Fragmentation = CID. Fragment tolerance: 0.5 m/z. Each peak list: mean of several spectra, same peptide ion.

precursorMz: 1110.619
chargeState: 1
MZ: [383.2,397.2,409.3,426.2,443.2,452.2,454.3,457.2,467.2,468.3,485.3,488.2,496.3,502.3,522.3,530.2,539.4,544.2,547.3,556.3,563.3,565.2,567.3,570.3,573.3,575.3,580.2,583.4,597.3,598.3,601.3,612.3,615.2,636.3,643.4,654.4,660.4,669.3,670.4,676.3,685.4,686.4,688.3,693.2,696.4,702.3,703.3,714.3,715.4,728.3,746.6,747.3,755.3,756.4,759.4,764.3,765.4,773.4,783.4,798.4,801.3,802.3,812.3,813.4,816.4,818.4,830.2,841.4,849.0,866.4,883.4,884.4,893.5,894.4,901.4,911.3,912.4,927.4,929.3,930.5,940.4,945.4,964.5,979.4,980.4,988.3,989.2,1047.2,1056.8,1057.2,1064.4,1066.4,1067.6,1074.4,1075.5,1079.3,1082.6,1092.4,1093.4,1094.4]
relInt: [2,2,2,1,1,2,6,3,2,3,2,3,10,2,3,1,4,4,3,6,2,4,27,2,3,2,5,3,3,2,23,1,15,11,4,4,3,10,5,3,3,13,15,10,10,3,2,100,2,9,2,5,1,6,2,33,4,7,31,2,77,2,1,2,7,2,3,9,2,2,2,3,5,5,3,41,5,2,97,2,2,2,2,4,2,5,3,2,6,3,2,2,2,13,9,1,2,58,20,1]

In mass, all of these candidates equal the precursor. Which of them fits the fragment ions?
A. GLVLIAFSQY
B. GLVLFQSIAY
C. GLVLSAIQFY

A, namely GLVLIAFSQY. Matches among the b and y ions: 12 for A, 6 for B and 8 for C.

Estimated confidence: secure
Assignments:
ion	m/z
b5	496.3
b6	567.3
y5	615.2
a7	686.4
b7-H2O	696.4
b7	714.3
b7 iso1	715.4
y6	728.3
b8-H2O	783.4
b8	801.3
b8 iso1	802.3
y7	841.4
precursor-H2O	1092.4